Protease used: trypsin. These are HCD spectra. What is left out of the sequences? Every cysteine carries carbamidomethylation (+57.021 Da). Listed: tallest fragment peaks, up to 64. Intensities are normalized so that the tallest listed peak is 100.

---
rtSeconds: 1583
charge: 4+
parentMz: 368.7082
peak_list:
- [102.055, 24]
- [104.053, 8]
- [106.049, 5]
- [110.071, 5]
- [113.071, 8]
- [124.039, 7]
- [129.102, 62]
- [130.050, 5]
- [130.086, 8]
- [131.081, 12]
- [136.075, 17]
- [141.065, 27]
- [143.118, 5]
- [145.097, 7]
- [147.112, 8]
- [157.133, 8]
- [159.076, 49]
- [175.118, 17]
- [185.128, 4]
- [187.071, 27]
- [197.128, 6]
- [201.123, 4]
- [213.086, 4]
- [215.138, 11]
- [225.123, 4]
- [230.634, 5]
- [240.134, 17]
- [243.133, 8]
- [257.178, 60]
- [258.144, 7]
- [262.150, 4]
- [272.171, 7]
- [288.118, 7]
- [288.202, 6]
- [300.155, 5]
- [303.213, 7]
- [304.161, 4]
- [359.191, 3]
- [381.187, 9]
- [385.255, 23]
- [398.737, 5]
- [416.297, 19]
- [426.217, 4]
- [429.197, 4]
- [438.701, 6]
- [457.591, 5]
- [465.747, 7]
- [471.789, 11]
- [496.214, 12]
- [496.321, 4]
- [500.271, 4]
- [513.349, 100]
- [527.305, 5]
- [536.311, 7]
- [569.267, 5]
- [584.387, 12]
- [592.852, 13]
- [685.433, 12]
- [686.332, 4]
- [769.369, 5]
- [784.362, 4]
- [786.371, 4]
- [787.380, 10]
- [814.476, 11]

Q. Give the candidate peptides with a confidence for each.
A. TGELEKETAPLRK
Confidence: high, 99%

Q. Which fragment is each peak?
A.
102.06: E immonium
129.10: y1-H2O
130.09: y1-NH3
131.08: a2
141.07: b2-H2O
147.11: y1
159.08: b2
187.07: internal-GE
215.14: internal-EL-CO
225.12: internal-EL-H2O
240.13: internal-EK-H2O
243.13: internal-EL
257.18: y4(2+)
258.14: internal-EK
288.12: b3
300.16: internal-GEL
303.21: y2
359.19: internal-KET
398.74: y7-H2O(2+)
416.30: y3
429.20: internal-GELE
457.59: y12(3+)
471.79: y8(2+)
496.32: y4-NH3
500.27: internal-ELEK
513.35: y4
527.31: y9-H2O(2+)
536.31: y9(2+)
584.39: y5
592.85: y10(2+)
685.43: y6
769.37: b7-H2O
787.38: b7
814.48: y7

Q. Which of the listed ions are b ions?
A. b2, b3 and b7.

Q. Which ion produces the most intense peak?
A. The annotation at m/z 513.349 is y4, which stands for the last 4 residues (PLRK), charge 1+.

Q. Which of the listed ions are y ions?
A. y1, y2, y3, y4, y5, y6, y7, y8, y9, y10 and y12.

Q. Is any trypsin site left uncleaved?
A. 2 skipped, after K6 and R12.